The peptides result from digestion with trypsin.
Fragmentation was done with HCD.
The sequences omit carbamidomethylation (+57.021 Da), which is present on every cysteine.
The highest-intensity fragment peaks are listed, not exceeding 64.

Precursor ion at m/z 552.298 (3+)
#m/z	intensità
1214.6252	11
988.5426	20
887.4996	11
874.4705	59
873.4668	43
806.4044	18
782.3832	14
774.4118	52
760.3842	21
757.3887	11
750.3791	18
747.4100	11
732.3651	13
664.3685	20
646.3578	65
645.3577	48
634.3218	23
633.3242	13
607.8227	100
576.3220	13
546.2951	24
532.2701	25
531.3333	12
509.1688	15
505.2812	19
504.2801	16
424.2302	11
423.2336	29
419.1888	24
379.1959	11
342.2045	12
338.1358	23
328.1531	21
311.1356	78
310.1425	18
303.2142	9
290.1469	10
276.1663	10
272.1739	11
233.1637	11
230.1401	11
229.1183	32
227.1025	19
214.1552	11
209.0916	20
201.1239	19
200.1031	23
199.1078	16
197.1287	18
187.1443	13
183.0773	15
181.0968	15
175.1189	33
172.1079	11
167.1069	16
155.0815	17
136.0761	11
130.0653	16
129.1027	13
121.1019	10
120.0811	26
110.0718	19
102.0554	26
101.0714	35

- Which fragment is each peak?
  303.2142 -> y2 +RK | 531.3333 -> y4 +VE | 646.3578 -> y5 +D | 774.4118 -> y6 +Q | 887.4996 -> y7 +I | 988.5426 -> y8 +T | 1214.6252 -> y10 +PE | 607.8227 -> y10++ | 664.3685 -> y11++ +L | 200.1031 -> b2 +QA | 129.1027 -> y1-H2O | 757.3887 -> y6-NH3 | 379.1959 -> y6-NH3++ | 183.0773 -> b2-NH3 | 311.1356 -> b3-NH3 | 423.2336 -> b4-H2O | 750.3791 -> b7-H2O | 101.0714 -> a1 | 172.1079 -> a2 | 546.2951 -> precursor-H2O+++ | 310.1425 -> internal PET-H2O | 328.1531 -> internal PET | 102.0554 -> immonium E

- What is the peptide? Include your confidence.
  #1 QAQLPETIQDVERK (confidence 0.99)

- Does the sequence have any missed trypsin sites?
  Cleavage did not occur after R13; the total is 1.

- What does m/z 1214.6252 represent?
  The peak at m/z 1214.6252 is assigned to y10, which represents the last 10 residues (PETIQDVERK), charge 1+.

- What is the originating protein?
  Solute carrier family 22 member 7 (SLC22A7, Q9Y694), residues 517 to 530.

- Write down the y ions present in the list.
  y2, y4, y5, y6, y7, y8, y10 and y11.